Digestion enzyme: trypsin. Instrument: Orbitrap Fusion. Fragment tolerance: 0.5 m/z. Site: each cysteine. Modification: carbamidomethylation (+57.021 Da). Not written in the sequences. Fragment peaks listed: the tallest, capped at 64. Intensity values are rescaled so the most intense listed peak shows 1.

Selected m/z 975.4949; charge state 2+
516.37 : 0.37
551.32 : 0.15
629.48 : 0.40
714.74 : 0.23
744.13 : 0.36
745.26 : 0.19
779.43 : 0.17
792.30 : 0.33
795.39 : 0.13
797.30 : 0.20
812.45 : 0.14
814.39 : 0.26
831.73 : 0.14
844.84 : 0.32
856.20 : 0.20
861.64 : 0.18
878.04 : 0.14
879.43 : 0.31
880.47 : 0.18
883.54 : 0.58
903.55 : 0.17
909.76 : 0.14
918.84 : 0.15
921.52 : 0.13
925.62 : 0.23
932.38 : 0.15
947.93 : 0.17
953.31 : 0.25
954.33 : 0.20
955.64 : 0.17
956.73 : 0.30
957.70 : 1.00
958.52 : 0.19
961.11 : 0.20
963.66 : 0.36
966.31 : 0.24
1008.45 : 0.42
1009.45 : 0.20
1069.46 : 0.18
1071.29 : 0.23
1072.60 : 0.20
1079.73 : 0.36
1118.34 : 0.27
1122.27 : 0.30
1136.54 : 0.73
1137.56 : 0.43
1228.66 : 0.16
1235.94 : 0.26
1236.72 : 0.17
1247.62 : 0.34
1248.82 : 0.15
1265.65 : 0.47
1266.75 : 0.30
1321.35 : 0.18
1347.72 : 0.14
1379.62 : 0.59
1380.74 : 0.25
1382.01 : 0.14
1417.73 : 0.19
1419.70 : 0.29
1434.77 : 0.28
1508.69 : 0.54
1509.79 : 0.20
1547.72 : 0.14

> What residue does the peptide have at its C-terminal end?
R (arginine).

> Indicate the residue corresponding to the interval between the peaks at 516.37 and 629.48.
The gap comes to 113.11. The residue that fits is leucine or isoleucine (L/I), residue mass 113.08.

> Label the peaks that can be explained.
516.37 (y4), 629.48 (y5 +I), 792.30 (y6 +Y), 879.43 (y7 +S), 1008.45 (y8 +E), 1079.73 (y9 +A), 1136.54 (y10 +G), 1265.65 (y11 +E), 1379.62 (y12 +N), 1508.69 (y13 +E), 883.54 (y16++ +SGL), 814.39 (b8), 1071.29 (b11 +GAE), 1434.77 (b14 +SYI), 1547.72 (b15 +L), 797.30 (b8-NH3), 1417.73 (b14-NH3), 966.31 (precursor-H2O++), 880.47 (y7 13C), 1009.45 (y8 13C), 1137.56 (y10 13C), 1266.75 (y11 13C), 1380.74 (y12 13C), 1509.79 (y13 13C)

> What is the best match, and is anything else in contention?
  AISGLENEGAESYILDLR | firm

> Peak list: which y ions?
y4, y5, y6, y7, y8, y9, y10, y11, y12, y13 and y16.